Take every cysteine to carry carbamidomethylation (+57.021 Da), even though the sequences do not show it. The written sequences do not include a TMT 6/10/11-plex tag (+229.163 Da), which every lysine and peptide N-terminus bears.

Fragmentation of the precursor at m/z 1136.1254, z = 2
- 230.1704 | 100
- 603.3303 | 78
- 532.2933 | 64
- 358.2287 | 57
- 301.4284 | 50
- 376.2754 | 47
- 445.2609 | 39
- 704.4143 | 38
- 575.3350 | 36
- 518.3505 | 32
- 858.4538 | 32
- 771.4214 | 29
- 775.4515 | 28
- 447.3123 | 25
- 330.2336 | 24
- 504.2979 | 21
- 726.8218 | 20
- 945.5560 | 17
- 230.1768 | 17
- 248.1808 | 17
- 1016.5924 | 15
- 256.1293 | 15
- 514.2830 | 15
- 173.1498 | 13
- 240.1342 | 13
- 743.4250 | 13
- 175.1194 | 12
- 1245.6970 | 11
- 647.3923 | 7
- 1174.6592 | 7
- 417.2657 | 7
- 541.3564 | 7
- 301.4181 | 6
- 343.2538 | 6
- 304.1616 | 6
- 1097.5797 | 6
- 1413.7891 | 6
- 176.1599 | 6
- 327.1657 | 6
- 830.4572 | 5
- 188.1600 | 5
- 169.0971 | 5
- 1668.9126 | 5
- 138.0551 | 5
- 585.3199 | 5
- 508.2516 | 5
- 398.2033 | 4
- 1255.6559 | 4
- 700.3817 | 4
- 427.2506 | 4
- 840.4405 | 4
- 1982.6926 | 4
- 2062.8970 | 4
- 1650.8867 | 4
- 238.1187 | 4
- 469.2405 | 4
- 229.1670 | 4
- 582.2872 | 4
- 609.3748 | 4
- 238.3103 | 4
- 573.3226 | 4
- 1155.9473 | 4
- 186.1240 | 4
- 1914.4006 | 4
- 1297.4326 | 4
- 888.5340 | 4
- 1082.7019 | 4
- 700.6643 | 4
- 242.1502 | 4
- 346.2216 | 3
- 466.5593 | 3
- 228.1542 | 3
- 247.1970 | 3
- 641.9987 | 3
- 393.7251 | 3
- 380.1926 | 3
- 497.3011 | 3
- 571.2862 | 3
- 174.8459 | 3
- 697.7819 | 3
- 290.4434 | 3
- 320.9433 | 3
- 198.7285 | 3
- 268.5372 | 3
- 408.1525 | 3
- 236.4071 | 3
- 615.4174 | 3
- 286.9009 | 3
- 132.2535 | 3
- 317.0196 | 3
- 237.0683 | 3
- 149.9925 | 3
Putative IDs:
1) QSSAPASPAASAAGLAGQ[+0.9840]AAK (secure)
PTMs: deamidation on Q18; Elemental formula: C91[13C]8H165N25[15N]2O33; Precursor error: +4.0 ppm; Intensity explained: 74%; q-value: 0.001; From protein: Calcium/calmodulin-dependent protein kinase II gamma (Camk2g, A0A286YCW8); Residues: 87-107; Taxon: Mus musculus; Measured neutral mass: 2270.236 Da; Order not fixed by the main ion series: P8-A9, S11-A12
Ions assigned: 169.0971: int. AP, 230.1704: tag ion, 238.1187: int. SAP-H2O, 240.1342: int. APA, 242.1502: int. AGL, 256.1293: int. SAP, 327.1657: int. SAPA, 330.2336: a1, 358.2287: b1, 376.2754: y1, 398.2033: int. PAASA, 417.2657: a2, 427.2506: b2-H2O, 445.2609: b2, 447.3123: y2, 469.2405: int. PAASAA, 504.2979: a3, 514.2830: b3-H2O, 518.3505: y3, 532.2933: b3, 575.3350: a4, 585.3199: b4-H2O, 603.3303: b4, 647.3923: y4, 700.3817: b5, 704.4143: y5, 743.4250: a6, 771.4214: b6, 775.4515: y6, 830.4572: a7, 840.4405: b7-H2O, 858.4538: b7, 888.5340: y7, 945.5560: y8, 1016.5924: y9, 1097.5797: b10, 1174.6592: y11, 1245.6970: y12, 1255.6559: b12, 1413.7891: y14, 1650.8867: y17-H2O, 1668.9126: y17

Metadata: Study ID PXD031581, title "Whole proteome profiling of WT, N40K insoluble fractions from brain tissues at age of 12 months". Taxon: Mus musculus. Sample conditions: run type: fraction series; material: hippocampus; time: 12 months of age; extract: RIPA-insoluble fraction (8 M urea, 2% SDS); tmt mix: wild type and N40K transgenic; fraction: 36. Enzyme: trypsin. Instrument and fragmentation method: Q Exactive HF, HCD.